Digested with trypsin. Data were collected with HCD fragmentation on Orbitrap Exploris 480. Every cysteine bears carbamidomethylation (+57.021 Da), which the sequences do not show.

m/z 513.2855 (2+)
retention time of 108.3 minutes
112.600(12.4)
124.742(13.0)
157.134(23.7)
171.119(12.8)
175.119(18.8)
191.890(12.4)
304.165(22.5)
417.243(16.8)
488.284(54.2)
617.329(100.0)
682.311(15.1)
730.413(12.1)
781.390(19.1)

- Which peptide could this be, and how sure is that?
  [-17.0265]-QLALEALER (99%)

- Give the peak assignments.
  175.12 [y1], 304.17 [y2], 417.24 [y3], 488.28 [y4], 617.33 [y5], 730.41 [y6]

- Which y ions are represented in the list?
  y1, y2, y3, y4, y5 and y6.

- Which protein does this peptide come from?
  CAHS5 (RvY_00945-1, A0A1D1UPC3, Ramazzottius varieornatus), residues 217 to 225.